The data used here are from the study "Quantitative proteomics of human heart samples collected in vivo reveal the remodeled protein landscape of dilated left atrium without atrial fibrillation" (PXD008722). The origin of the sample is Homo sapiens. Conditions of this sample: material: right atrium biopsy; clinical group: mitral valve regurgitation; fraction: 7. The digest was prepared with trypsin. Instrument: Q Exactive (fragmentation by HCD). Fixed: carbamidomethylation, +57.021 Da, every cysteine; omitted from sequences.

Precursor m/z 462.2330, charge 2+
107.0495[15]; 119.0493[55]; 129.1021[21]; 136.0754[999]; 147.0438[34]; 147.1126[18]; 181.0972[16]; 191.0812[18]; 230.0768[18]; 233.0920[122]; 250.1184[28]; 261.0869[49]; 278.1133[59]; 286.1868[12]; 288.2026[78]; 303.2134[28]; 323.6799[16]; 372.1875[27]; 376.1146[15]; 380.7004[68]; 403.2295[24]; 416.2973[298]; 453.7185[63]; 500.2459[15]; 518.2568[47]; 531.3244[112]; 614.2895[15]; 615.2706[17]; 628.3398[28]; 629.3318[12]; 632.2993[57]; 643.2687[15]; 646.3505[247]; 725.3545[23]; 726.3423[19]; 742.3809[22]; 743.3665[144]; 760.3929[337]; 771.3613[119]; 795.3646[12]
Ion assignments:
y1	147.1126
y2	303.2134
y3	416.2973
y4	531.3244
y5	646.3505
y5++	323.6799
y6	760.3929
y6++	380.7004
b2	278.1133
y1-H2O	129.1021
y2-NH3	286.1868
y5-H2O	628.3398
y6-H2O	742.3809
y6-NH3	743.3665
y6-NH3++	372.1875
b2-NH3	261.0869
b3-NH3	376.1146
a2	250.1184
precursor-NH3++	453.7185
int(ND)	230.0768
int(DDIR)	500.2459
imm. Y	136.0754
Proposed sequence: YNDDIRK
Confidence: 0.99
Lower-ranked matches: none
Mods: none; Molecular formula: C39H62N12O14; Error: +0.7 ppm; Matched intensity: 79%; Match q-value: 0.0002; Protein: Mitochondrial fission 1 protein (FIS1, Q9Y3D6); Neutral mass: 922.451 Da; Residues the ladder does not order: none